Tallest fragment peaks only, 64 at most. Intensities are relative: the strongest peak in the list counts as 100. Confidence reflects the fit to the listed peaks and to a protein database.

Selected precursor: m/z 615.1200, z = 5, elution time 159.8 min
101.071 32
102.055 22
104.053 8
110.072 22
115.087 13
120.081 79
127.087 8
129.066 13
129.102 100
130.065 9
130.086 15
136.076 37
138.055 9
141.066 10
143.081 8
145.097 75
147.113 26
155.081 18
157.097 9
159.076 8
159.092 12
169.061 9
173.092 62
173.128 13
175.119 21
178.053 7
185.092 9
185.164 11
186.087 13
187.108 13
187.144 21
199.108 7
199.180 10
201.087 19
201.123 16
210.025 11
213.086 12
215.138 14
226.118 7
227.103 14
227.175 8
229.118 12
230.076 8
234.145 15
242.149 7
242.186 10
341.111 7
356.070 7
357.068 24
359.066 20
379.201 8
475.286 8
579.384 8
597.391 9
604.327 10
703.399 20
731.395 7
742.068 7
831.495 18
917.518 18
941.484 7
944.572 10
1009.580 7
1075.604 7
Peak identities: 147.113 (y(1)), 234.145 (y(2)), 475.286 (y(4)), 604.327 (y(5)), 703.399 (y(6)), 831.495 (y(7)), 944.572 (y(8)), 941.484 (y(16)(2+)), 742.068 (y(19)(3+)), 173.092 (b(2)), 129.102 (y(1)-H2O), 130.086 (y(1)-NH3), 155.081 (b(2)-H2O), 226.118 (b(3)-H2O), 145.097 (a(2)), 101.071 (imm(Q)), 102.055 (imm(E)), 104.053 (imm(M)), 120.081 (imm(F)), 136.076 (imm(Y))
Match: TAAENDFVTLKKDVDN[Deamidated]AYMIKVELQSK
ID confidence: moderate
Alternatives: TAAENDFVTLKKDVDNAYMIKVELQSK with an M+1 precursor (very low); TAAEN[Deamidated]DFVTLKKDVDNAYMIKVELQSK (very low)
Taxon: Homo sapiens

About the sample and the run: The biological material was derived from Homo sapiens. Cleaved with trypsin. Fragmented using HCD.